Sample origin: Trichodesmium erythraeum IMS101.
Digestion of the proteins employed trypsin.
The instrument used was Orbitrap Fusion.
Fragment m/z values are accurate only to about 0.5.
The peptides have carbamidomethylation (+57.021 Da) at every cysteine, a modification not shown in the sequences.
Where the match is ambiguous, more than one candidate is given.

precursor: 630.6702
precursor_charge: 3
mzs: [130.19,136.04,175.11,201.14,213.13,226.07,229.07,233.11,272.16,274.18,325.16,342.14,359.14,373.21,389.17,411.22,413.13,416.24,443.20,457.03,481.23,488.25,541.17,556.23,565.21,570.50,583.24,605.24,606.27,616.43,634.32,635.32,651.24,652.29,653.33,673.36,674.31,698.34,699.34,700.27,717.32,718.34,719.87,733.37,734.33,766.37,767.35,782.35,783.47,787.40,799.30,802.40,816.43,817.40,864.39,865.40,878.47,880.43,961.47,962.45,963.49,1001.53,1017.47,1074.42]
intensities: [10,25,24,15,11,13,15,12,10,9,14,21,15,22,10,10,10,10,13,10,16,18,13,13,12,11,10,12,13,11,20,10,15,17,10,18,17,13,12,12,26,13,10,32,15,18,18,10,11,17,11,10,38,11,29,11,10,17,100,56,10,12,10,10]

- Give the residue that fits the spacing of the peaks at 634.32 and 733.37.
  Difference 99.05, in line with valine (V) (residue mass 99.07).

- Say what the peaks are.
  175.11 -> y1, 274.18 -> y4(2+), 359.14 -> b3-18 or b6(2+), 416.24 -> y3, 481.23 -> y8(2+), 634.32 -> y5, 635.32 -> y5 M+1, 651.24 -> y11(2+), 700.27 -> b6-17 or y12(2+), 717.32 -> b6, 718.34 -> b6 M+1, 733.37 -> y6, 734.33 -> y6 M+1, 802.40 -> b14(2+), 816.43 -> b7, 817.40 -> b7 M+1, 864.39 -> y7, 865.40 -> y7 M+1, 961.47 -> y8, 962.45 -> y8 M+1

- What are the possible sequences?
  FKTDPQVLPMVSMQLR (prob. 0.99)

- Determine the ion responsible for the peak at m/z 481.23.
  The identity of the m/z 481.23 peak is y8(2+): the last 8 residues (PMVSMQLR), charge 2+.

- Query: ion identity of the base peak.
  The peak at m/z 961.47 comes from y8, that is, the last 8 residues (PMVSMQLR), charge 1+.